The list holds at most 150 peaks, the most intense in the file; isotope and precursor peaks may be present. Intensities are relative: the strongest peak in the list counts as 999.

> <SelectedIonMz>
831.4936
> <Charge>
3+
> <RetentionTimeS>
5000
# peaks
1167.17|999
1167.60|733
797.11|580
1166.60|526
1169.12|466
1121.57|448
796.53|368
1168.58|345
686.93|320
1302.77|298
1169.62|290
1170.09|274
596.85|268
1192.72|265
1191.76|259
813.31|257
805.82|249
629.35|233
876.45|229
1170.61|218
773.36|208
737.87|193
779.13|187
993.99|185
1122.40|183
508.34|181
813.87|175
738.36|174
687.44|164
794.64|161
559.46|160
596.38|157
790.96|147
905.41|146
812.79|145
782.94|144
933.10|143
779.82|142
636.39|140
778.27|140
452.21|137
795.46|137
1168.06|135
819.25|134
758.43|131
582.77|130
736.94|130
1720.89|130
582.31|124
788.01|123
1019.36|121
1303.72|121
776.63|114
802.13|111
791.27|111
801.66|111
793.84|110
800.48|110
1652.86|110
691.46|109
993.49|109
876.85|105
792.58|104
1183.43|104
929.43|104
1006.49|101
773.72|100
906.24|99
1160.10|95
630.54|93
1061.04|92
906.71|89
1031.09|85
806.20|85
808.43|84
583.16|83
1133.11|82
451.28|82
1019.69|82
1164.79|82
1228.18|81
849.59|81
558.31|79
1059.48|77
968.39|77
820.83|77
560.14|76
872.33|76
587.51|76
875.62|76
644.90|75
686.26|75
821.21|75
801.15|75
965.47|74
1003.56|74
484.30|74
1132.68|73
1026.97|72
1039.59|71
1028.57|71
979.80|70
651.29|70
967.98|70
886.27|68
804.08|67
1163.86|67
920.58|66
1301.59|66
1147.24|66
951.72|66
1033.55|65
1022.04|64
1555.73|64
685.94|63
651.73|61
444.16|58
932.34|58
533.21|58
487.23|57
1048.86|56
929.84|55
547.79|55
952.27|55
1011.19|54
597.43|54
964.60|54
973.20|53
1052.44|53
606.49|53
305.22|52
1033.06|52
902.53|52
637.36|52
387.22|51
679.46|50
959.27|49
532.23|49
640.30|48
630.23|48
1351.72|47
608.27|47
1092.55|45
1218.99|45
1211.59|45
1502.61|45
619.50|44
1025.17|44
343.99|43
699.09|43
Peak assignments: 558.31 is y6, 629.35 is y7 +A, 905.41 is y9 +YI, 1301.59 is y13, 651.29 is y13 2+, 778.27 is y16 2+ +PGV, 1092.55 is b8, 1191.76 is b9 +V, 596.38 is b9 2+, 737.87 is b12 2+ +PGE, 794.64 is b13 2+ +L, 1061.04 is b19 2+, 1160.10 is b21 2+ +VV, 484.30 is y5-NH3, 920.58 is b6-H2O, 876.45 is y18 2+ or b14 2+, 630.23 is y7 M+1, 906.24 is y9 M+1
Top candidate: (+304.21)-ALRPVPPGVPGELYIAGAGVVR
P(correct): 90%
Modifications: a TMTpro tag on the N-terminus | Monoisotopic mass: 2491.4600 Da | Cleavages seen: 9 of 21 | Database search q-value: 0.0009 | From protein: Siderophore biosynthesis non-ribosomal peptide synthetase modules, Bacillibactin synthetase component F (KY5_0657c, A0A291Q2F5) | Position in protein: 1828-1849 | Measured neutral mass: 2491.459 Da | Order taken from the database: A1-P6, P7-G8, P10-E12, Y14-I15, G17-G19

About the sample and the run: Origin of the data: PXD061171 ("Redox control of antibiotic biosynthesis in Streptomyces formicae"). The origin of the sample is Streptomyces formicae. The sample: material: whole-cell biomass; medium: SFM agar; time: 5 days growth. Proteolysis: trypsin. The mass spectrometer used was Orbitrap Eclipse, with CID as the fragmentation method. MS2 resolution: low (0.5 m/z tolerance).